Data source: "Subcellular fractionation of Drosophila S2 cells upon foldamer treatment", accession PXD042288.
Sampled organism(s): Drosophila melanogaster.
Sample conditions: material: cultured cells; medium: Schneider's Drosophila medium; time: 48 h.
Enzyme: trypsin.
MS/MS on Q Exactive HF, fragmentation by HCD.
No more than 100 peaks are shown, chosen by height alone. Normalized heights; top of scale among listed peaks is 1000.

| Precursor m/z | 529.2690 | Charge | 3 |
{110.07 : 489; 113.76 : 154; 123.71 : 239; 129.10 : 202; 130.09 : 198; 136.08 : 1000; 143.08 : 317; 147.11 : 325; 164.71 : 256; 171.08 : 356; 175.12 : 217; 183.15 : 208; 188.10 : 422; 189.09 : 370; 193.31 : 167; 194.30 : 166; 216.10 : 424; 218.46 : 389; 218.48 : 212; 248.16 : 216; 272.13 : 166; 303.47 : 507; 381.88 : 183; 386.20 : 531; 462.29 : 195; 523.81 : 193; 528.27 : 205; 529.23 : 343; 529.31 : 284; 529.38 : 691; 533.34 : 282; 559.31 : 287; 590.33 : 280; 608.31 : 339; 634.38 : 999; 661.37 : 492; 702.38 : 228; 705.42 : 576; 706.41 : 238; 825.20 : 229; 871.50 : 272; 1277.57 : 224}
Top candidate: NTSSTTTSTATATITK
Confidence: 0.90
PTMs: none
Elemental formula: C63H112N18O29
Calculated mass: 1584.7843 Da
Matched intensity: 25%
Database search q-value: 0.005
Protein match: 205 kDa microtubule-associated protein (Map205, P23226)
Protein positions: 1026-1041
Species: Drosophila melanogaster
Precursor neutral mass: 1584.785 Da
Residues the ladder does not order: N1-T2, S3-T9, T11-A12, T13-I14
Assignments: 147.11 -> y1, 248.16 -> y2, 462.29 -> y4, 634.38 -> y6, 705.42 -> y7, 216.10 -> b2, 129.10 -> y1-H2O, 130.09 -> y1-NH3, 188.10 -> a2